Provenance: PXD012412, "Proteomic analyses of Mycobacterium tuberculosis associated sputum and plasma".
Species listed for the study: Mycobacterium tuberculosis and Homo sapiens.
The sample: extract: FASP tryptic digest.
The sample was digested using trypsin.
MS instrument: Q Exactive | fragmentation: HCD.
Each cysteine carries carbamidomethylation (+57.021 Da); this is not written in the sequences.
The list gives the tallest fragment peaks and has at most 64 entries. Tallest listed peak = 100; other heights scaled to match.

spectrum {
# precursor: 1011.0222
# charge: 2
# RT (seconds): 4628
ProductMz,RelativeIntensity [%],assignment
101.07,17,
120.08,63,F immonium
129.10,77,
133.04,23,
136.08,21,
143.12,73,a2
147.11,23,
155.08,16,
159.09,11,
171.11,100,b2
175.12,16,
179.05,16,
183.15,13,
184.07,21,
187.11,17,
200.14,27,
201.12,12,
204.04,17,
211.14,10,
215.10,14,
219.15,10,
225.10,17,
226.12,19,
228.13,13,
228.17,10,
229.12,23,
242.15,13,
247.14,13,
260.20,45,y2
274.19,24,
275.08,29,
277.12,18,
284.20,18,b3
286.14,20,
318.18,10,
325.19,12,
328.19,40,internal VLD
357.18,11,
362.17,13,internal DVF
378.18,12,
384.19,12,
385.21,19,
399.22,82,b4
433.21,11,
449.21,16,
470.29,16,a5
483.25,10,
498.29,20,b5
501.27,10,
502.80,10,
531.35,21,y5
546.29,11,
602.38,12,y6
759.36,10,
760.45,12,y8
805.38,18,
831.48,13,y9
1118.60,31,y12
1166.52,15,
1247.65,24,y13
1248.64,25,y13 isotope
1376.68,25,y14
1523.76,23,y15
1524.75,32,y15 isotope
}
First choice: AVLDVFEEGTEASAATAVKI (confidence 99%)
Mods: none; Chemical formula: C89H145N21O32; Intensity explained: 48%; Cleavages seen: 12 of 19; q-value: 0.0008; Precursor neutral mass: 2020.030 Da; Peptide ends: one end was not made by the enzyme